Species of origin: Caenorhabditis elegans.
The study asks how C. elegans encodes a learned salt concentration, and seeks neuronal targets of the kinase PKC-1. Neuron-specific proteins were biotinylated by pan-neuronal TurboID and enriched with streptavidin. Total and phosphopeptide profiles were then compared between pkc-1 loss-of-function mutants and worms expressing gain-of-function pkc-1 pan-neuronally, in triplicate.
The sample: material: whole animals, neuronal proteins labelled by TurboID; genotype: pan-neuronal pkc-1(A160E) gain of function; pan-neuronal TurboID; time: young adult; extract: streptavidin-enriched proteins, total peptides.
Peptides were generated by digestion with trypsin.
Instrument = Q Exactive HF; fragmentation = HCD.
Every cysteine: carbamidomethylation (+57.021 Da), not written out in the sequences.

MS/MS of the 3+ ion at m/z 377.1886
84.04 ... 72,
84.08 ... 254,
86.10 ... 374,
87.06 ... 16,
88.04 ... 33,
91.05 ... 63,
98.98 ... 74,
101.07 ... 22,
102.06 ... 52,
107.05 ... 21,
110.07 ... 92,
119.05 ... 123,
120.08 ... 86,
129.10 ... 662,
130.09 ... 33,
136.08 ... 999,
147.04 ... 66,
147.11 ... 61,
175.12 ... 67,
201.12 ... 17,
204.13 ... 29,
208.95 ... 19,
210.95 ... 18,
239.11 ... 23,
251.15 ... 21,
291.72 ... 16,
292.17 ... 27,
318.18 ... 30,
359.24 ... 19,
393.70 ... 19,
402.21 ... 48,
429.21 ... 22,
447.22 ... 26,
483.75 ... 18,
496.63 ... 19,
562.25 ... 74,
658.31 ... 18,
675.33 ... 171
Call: YYKIDENGK (99%)
PTMs: none
Formula: C51H76N12O17
Precursor mass error: -1.0 ppm
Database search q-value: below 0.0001
Source protein: Ubiquitin-like protein 1-ribosomal protein eS31 fusion protein (rps-27A, P37165)
Species: Caenorhabditis elegans
Measured neutral mass: 1128.544 Da
Assignments:
84.04 ... 72 [imm E-H2O],
84.08 ... 254 [imm K-NH3],
86.10 ... 374 [imm L/I],
87.06 ... 16 [imm N],
88.04 ... 33 [imm D],
91.05 ... 63 [none],
98.98 ... 74 [none],
101.07 ... 22 [none],
102.06 ... 52 [imm E],
107.05 ... 21 [none],
110.07 ... 92 [none],
119.05 ... 123 [none],
120.08 ... 86 [none],
129.10 ... 662 [y1-H2O+],
130.09 ... 33 [y1-NH3+],
136.08 ... 999 [imm Y],
147.04 ... 66 [none],
147.11 ... 61 [y1+],
175.12 ... 67 [none],
201.12 ... 17 [none],
204.13 ... 29 [y2+],
208.95 ... 19 [none],
210.95 ... 18 [none],
239.11 ... 23 [none],
251.15 ... 21 [none],
291.72 ... 16 [none],
292.17 ... 27 [internal YK],
318.18 ... 30 [y3+],
359.24 ... 19 [none],
393.70 ... 19 [y7-NH3++],
402.21 ... 48 [y7++],
429.21 ... 22 [y4-H2O+],
447.22 ... 26 [y4+],
483.75 ... 18 [y8++],
496.63 ... 19 [none],
562.25 ... 74 [y5+],
658.31 ... 18 [y6-NH3+],
675.33 ... 171 [y6+]